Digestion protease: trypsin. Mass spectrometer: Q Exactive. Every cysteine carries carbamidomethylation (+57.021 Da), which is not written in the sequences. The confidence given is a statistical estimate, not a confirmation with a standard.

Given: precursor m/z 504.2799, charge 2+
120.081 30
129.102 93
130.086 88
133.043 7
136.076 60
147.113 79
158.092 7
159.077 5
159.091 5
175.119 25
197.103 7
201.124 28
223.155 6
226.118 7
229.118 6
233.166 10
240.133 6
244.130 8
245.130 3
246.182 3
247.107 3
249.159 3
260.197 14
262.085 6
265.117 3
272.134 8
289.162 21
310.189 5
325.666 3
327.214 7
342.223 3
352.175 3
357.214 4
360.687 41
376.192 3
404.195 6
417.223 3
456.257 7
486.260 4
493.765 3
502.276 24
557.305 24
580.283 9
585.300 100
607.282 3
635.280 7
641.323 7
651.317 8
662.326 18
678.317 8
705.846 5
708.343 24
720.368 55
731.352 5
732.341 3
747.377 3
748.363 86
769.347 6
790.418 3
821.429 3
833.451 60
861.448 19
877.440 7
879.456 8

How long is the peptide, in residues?
8 residues.

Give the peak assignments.
y1-H2O (129.102); y1-NH3 (130.086); immonium Y (136.076); y1 (147.113); y2 (260.197); b3-NH3 (310.189); b3 (327.214); b4 (456.257); a5 (557.305); b5 (585.300); a6 (720.368); b6 (748.363); a7 (833.451); b7 (861.448); y7-NH3 (877.440)

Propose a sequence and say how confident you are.
LGREEYLK
Confidence in the match: 0.99
Not ruled out: none found
Looks chimeric with: ADLGAYQNR, charge 2, m/z 504.25; its peaks: y1 (175.119); y2 (289.162); y3 (417.223); y4 (580.283); y5 (651.317); y6 (708.343); y7 (821.429)